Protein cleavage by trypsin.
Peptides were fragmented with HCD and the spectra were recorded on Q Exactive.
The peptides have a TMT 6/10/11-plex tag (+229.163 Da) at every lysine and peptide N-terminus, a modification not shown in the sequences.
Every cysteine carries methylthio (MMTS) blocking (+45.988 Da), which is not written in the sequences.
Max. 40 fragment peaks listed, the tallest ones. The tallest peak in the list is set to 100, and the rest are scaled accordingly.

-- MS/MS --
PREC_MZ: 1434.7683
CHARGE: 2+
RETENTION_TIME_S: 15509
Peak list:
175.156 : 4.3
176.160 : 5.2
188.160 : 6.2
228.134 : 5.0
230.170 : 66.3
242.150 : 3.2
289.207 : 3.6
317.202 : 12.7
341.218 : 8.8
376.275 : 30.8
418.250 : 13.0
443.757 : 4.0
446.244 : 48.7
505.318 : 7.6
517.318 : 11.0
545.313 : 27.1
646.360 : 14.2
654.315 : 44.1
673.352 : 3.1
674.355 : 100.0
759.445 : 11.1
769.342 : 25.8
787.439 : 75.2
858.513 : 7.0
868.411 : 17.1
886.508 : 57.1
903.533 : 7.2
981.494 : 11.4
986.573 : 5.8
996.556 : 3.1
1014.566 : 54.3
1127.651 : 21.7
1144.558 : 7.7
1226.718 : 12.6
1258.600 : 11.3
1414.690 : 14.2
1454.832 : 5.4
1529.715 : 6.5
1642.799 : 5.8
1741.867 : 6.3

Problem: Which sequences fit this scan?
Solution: SEVELVQIVIDGVNYLVDCEK
How sure: 0.99
Next best: none

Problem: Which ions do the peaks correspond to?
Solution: 376.275 [y1], 505.318 [y2], 654.315 [y3], 769.342 [y4], 868.411 [y5], 981.494 [y6], 1144.558 [y7], 1258.600 [y8], 1414.690 [y10], 1529.715 [y11], 1642.799 [y12], 1741.867 [y13], 317.202 [b1], 446.244 [b2], 545.313 [b3], 674.355 [b4], 787.439 [b5], 886.508 [b6], 1014.566 [b7], 1127.651 [b8], 1226.718 [b9], 1454.832 [b11], 996.556 [b7-H2O], 289.207 [a1], 418.250 [a2], 517.318 [a3], 646.360 [a4], 759.445 [a5], 858.513 [a6], 986.573 [a7], 228.134 [VQ internal], 242.150 [QI internal], 341.218 [LVQ internal], 230.170 [cleaved tag]

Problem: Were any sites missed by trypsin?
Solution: None present.